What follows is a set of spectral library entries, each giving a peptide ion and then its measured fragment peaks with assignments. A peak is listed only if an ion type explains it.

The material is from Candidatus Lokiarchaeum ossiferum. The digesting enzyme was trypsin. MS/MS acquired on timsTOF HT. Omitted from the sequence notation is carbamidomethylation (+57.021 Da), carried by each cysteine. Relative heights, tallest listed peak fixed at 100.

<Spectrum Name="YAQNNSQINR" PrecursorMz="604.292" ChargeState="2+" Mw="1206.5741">
<peakList>
<ion mz="1044.511" rel="34.94" assignment="y9"/>
<ion mz="973.474" rel="100.00" assignment="y8"/>
<ion mz="956.463" rel="29.95" assignment="y8-NH3"/>
<ion mz="919.426" rel="25.50" assignment="b8"/>
<ion mz="845.418" rel="96.46" assignment="y7"/>
<ion mz="731.374" rel="34.77" assignment="y6"/>
<ion mz="661.250" rel="25.67" assignment="b6-NH3"/>
<ion mz="595.780" rel="44.94" assignment="precursor-NH3++"/>
<ion mz="487.248" rel="38.68" assignment="y8++"/>
<ion mz="478.232" rel="23.71" assignment="y8-H2O++"/>
<ion mz="289.164" rel="51.34" assignment="y2"/>
</peakList>
</Spectrum>
ID confidence: confident, 99%

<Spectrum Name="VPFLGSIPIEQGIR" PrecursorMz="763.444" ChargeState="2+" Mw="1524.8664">
<peakList>
<ion mz="1329.763" rel="3.08" assignment="y12"/>
<ion mz="1182.690" rel="9.34" assignment="y11"/>
<ion mz="1069.602" rel="50.27" assignment="y10"/>
<ion mz="1012.576" rel="14.65" assignment="y9"/>
<ion mz="925.538" rel="10.94" assignment="y8"/>
<ion mz="812.462" rel="100.00" assignment="y7"/>
<ion mz="795.429" rel="3.95" assignment="y7-NH3"/>
<ion mz="754.923" rel="3.48" assignment="precursor-NH3++"/>
<ion mz="714.411" rel="58.63" assignment="b7"/>
<ion mz="713.906" rel="37.48" assignment="y13++"/>
<ion mz="705.398" rel="5.00" assignment="y13-NH3++"/>
<ion mz="697.394" rel="3.04" assignment="y6-H2O"/>
<ion mz="696.404" rel="27.48" assignment="b7-H2O"/>
<ion mz="686.420" rel="5.97" assignment="a7"/>
<ion mz="665.386" rel="3.77" assignment="y12++"/>
<ion mz="602.333" rel="10.37" assignment="y5"/>
<ion mz="583.315" rel="4.32" assignment="b6-H2O"/>
<ion mz="514.302" rel="4.62" assignment="b5"/>
<ion mz="502.266" rel="5.00" assignment="internal PFLGS"/>
<ion mz="457.280" rel="17.69" assignment="b4"/>
<ion mz="406.736" rel="4.52" assignment="y7++"/>
<ion mz="358.213" rel="13.71" assignment="internal PFL"/>
<ion mz="344.196" rel="7.64" assignment="b3"/>
<ion mz="258.145" rel="3.87" assignment="internal LGS"/>
</peakList>
</Spectrum>
ID confidence: confident, 99%